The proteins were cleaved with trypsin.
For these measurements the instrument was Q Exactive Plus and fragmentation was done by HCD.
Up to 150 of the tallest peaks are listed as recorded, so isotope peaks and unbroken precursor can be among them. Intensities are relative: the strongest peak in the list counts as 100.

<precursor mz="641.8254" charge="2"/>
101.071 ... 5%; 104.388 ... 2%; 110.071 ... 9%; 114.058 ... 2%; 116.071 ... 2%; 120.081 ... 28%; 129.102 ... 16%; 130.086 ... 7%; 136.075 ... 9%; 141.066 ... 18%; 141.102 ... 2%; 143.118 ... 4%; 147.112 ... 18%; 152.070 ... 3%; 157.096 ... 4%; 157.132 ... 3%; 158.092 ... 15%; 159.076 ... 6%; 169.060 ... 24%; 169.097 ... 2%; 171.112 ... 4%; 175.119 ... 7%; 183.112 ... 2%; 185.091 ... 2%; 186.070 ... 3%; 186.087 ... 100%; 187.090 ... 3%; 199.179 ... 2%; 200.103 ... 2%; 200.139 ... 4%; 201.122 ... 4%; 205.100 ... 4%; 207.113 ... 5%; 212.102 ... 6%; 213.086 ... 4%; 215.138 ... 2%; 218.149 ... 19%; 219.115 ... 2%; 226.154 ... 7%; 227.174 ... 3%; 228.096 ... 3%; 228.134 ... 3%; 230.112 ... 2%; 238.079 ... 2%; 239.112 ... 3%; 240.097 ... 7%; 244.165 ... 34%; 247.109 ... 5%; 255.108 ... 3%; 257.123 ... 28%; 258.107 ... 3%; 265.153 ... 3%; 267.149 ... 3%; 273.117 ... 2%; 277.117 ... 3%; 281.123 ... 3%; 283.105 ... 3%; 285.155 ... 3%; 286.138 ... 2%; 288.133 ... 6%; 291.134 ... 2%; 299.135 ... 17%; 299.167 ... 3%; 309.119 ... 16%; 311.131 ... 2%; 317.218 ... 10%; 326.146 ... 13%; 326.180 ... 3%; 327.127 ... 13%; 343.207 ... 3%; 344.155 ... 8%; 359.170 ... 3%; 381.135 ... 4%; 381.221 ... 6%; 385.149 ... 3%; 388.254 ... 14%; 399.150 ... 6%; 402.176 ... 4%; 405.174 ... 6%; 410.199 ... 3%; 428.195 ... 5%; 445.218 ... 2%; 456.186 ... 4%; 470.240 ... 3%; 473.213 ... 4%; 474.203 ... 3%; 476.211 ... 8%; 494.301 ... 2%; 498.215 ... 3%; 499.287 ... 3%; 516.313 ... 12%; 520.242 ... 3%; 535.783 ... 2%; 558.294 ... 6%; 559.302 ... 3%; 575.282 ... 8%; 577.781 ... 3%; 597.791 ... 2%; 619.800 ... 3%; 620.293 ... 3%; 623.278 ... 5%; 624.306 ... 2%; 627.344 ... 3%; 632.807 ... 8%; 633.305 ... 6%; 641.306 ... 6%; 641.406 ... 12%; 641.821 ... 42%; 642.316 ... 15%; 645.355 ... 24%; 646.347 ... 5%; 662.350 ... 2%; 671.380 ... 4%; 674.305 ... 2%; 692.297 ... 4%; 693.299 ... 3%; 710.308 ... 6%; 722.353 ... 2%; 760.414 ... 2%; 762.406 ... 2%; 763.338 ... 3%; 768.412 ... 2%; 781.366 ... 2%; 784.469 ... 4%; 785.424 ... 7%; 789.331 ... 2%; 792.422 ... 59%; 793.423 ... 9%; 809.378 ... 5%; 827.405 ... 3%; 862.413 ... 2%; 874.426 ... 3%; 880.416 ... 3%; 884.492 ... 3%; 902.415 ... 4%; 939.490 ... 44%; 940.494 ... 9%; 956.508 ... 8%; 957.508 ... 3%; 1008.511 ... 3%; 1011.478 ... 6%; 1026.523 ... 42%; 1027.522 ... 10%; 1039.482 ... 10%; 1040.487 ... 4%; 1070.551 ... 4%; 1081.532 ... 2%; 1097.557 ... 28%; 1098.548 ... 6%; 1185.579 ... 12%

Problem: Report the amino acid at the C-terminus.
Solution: It is lysine (K).

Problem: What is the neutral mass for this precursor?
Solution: Subtract 1.00728 from the m/z and multiply the result by 2: 1281.636 Da.

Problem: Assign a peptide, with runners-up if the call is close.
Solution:
1. ANASFFEQAVAK, probability 0.99

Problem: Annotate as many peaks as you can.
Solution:
101.071 immonium Q
120.081 immonium F
129.102 y1-H2O+
130.086 y1-NH3+
141.066 internal AS-H2O
143.118 internal AV-CO
147.112 y1+
158.092 a2+
159.076 internal AS
169.060 b2-NH3+
171.112 internal AV
186.087 b2+
187.090 b2+ M+1
200.103 internal QA
200.139 y2-H2O+
201.122 y2-NH3+
218.149 y2+
230.112 internal EQ-CO
239.112 b3-H2O+
240.097 b3-NH3+
255.108 internal NAS-H2O
257.123 b3+
258.107 internal EQ
273.117 internal NAS
277.117 internal FE
317.218 y3+
326.146 b4-H2O+
327.127 b4-NH3+
344.155 b4+
388.254 y4+
405.174 internal FEQ
473.213 b5-H2O+
476.211 internal FEQA
499.287 y5-NH3+
516.313 y5+
597.791 y11-NH3++
627.344 y6-H2O+
641.821 prec++
645.355 y6+
792.422 y7+
793.423 y7+ M+1
939.490 y8+
940.494 y8+ M+1
1008.511 y9-H2O+
1026.523 y9+
1027.522 y9+ M+1
1097.557 y10+